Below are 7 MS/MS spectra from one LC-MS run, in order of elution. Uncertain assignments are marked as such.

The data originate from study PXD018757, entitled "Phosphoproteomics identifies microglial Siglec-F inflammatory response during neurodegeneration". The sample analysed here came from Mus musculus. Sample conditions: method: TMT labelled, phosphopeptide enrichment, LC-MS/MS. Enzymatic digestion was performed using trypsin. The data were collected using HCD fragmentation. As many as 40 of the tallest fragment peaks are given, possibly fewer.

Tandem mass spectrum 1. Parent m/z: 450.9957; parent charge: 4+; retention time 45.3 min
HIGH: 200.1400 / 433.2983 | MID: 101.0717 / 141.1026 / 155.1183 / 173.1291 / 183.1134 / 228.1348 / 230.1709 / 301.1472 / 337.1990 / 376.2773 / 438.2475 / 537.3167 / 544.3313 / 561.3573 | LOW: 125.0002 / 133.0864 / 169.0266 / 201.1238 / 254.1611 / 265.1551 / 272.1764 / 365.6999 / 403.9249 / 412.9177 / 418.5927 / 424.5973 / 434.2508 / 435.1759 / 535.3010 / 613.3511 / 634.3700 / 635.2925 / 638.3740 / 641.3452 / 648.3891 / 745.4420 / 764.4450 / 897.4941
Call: [+42.0106]-AGPRPVVLS[+79.9663]GPSGAGK[+229.1629]
Probability correct: 0.90
Modifications: acetylation on the N-terminus, phosphorylation on S9 and a TMT 6/10/11-plex tag on K16
Calculated mass: 1799.9498 Da
Stretches of unproven order: A1-G10, G13-A14
Identified fragments: 433.2983 (y2) | 376.2773 (y1) | 230.1709 (intact tag) | 544.3313 (y4-NH3) | 561.3573 (y4) | 648.3891 (y5) | 745.4420 (y6)

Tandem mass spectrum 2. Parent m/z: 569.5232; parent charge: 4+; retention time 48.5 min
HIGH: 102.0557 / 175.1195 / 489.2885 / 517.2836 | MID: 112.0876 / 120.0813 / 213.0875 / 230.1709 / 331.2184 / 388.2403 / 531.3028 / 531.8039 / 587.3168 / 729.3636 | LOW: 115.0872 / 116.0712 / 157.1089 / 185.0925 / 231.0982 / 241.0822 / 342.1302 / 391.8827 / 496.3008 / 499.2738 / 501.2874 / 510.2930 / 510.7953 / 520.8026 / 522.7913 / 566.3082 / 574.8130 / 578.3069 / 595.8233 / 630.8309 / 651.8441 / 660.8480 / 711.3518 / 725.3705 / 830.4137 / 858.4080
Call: [+229.1629]-TGEPDEEEGTFRS[+79.9663]SIRR
Probability correct: 0.40
Competing matches: [+229.1629]-TGEPDEEEGTFRSS[+79.9663]IRR (confidence 0.35); [+229.1629]-TGEPDEEEGT[+79.9663]FRSSIRR (confidence 0.25)
Identified fragments, assuming the first: 517.2836 (b3) | 102.0557 (immonium E) | 175.1195 (y1) | 489.2885 (a3) | 729.3636 (b5) | 388.2403 (b2) | 213.0875 (PD internal) | 230.1709 (intact tag) | 112.0876 (immonium R-NH3) | 531.8039 (y9-H3PO4 2+ isotope) | 331.2184 (b1) | 120.0813 (immonium F) | 531.3028 (y9-H3PO4 2+) | 499.2738 (b3-H2O) | 858.4080 (b6) | 595.8233 (y10-H3PO4 2+) | 185.0925 (PD-CO internal) | 157.1089 (y1-H2O) | 342.1302 (EPD internal) | 830.4137 (a6) | 711.3518 (b5-H2O)

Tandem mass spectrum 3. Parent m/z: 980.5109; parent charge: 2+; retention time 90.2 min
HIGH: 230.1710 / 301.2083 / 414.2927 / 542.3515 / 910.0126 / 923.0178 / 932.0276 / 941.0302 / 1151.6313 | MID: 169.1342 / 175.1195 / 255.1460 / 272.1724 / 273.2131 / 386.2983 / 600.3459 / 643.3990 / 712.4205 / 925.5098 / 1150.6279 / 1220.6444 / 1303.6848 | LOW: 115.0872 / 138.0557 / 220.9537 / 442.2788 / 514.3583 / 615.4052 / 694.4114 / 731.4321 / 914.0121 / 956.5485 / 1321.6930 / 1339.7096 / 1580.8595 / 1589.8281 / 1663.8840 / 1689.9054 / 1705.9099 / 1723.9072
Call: [+229.1629]-ALQTS[+79.9663]PQPVEGTGLPR
Probability correct: 0.99
Modifications: a TMT 6/10/11-plex tag on the N-terminus and phosphorylation on S5
Calculated mass: 1959.0029 Da
Stretches of unproven order: P6-Q7, P8-E10, G11-T12, G13-L14
Identified fragments: 301.2083 (b1) | 230.1710 (intact tag) | 542.3515 (b3) | 414.2927 (b2) | 255.1460 (y2-NH3) | 273.2131 (a1) | 712.4205 (b5-H3PO4) | 272.1724 (y2) | 1150.6279 (y11) | 925.5098 (y9) | 600.3459 (y6) | 643.3990 (b4) | 175.1195 (y1) | 386.2983 (a2) | 514.3583 (a3) | 615.4052 (a4) | 442.2788 (y4)

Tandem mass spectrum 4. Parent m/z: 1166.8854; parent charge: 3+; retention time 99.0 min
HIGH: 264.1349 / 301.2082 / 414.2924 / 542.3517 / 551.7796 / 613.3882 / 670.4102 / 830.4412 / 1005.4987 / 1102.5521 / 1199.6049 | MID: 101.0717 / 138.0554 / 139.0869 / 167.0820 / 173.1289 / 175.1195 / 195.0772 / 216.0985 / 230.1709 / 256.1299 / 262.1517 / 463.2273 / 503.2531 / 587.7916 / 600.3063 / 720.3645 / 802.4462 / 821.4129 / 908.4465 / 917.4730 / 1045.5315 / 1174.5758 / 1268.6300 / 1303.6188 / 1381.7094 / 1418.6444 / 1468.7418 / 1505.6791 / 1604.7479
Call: [+229.1629]-AIQAGC[+57.0215]SQEEDSVSLQSLS[+79.9663]PPPSTGSLSNSR
Probability correct: 0.98
Modifications: a TMT 6/10/11-plex tag on the N-terminus, carbamidomethylation on C6 and phosphorylation on S19
Calculated mass: 3497.6184 Da
Stretches of unproven order: S14-S19, G25-L27, S28-N29
Identified fragments: 1199.6049 (y12) | 1005.4987 (y10) | 551.7796 (y11 2+) | 1102.5521 (y11) | 542.3517 (b3) | 830.4412 (b6) | 613.3882 (b4) | 414.2924 (b2) | 670.4102 (b5) | 301.2082 (b1) | 600.3063 (y12 2+) | 1045.5315 (b8) | 1174.5758 (b9) | 720.3645 (y7) | 1418.6444 (b11) | 1268.6300 (y13-H3PO4) | 917.4730 (b7) | 821.4129 (y8) | 463.2273 (y4) | 1468.7418 (y15-H3PO4) | 230.1709 (intact tag) | 216.0985 (SQ internal) | 503.2531 (y10 2+) | 101.0717 (immonium Q) | 175.1195 (y1) | 908.4465 (y9) | 1505.6791 (b12) | 802.4462 (a6) | 1303.6188 (b10) | 262.1517 (y2) | 1381.7094 (y14-H3PO4) | 1604.7479 (b13)

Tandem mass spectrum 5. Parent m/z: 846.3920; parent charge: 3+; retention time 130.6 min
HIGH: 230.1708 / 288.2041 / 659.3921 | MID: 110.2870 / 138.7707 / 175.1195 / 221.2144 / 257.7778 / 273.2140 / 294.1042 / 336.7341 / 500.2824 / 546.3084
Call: [+229.1629]-SASAISSDSISTSADNFS[+79.9663]PDLR
Probability correct: 0.15
Competing matches: [+229.1629]-SASAISS[+79.9663]DSISTSADNFSPDLR (confidence 0.15); [+229.1629]-SASAIS[+79.9663]SDSISTSADNFSPDLR (confidence 0.10); [+229.1629]-SASAISSDS[+79.9663]ISTSADNFSPDLR (confidence 0.10)
Identified fragments, assuming the first: 230.1708 (intact tag) | 659.3921 (b5) | 288.2041 (y2) | 546.3084 (b4) | 175.1195 (y1) | 500.2824 (y4)

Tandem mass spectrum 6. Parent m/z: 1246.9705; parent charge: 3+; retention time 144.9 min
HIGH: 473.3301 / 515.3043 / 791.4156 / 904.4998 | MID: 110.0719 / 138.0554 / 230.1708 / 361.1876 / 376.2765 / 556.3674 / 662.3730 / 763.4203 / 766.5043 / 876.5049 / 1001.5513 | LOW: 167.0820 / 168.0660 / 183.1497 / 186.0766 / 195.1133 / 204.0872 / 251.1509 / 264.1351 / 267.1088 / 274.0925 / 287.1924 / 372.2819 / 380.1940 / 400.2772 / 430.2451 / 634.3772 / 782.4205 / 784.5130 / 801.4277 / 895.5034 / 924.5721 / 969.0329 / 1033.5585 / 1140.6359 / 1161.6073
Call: [+229.1629]-GLDFEIPPPS[+79.9663]PPLNLHELSGPAEGTPLT[+79.9663]PK[+229.1629]
Probability correct: 0.70
Competing matches: [+229.1629]-GLDFEIPPPSPPLNLHELS[+79.9663]GPAEGTPLT[+79.9663]PK[+229.1629] (confidence 0.10); [+229.1629]-GLDFEIPPPS[+79.9663]PPLNLHELSGPAEGT[+79.9663]PLTPK[+229.1629] (confidence 0.05)
Identified fragments, assuming the first: 791.4156 (b5) | 473.3301 (y2) | 904.4998 (b6) | 515.3043 (b3) | 230.1708 (intact tag) | 766.5043 (y5-H3PO4) | 763.4203 (a5) | 556.3674 (y3-H3PO4) | 662.3730 (b4) | 110.0719 (immonium H) | 876.5049 (a6) | 376.2765 (y1) | 1001.5513 (b7) | 400.2772 (b2) | 287.1924 (b1) | 372.2819 (a2) | 267.1088 (HE internal) | 195.1133 (PP internal) | 924.5721 (y7-H3PO4) | 380.1940 (LHE internal) | 634.3772 (a4) | 251.1509 (LH internal)

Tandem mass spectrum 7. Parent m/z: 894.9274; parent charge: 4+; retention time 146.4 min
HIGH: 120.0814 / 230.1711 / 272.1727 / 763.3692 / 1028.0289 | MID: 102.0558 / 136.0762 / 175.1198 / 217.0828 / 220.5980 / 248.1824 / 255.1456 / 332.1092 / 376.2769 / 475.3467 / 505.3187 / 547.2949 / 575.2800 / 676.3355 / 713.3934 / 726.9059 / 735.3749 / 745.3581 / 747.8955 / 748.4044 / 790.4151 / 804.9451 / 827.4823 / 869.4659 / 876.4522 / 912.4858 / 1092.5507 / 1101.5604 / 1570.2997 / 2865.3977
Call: [+229.1629]-STEESLSEDAFTESELS[+79.9663]PIREELLSSEPR
Probability correct: 0.85
Modifications: a TMT 6/10/11-plex tag on the N-terminus and phosphorylation on S17
Calculated mass: 3575.6607 Da
Stretches of unproven order: S1-E3, S7-S17, P18-L24, S25-E27
Identified fragments: 272.1727 (y2) | 763.3692 (b5) | 120.0814 (immonium F) | 230.1711 (intact tag) | 876.4522 (b6) | 332.1092 (SED internal) | 175.1198 (y1) | 255.1456 (y2-NH3) | 676.3355 (b4) | 745.3581 (b5-H2O) | 912.4858 (y8-H2O) | 735.3749 (a5) | 217.0828 (ES internal) | 713.3934 (y12 2+) | 102.0558 (immonium E) | 747.8955 (y13-H3PO4 2+) | 575.2800 (y5) | 547.2949 (b3)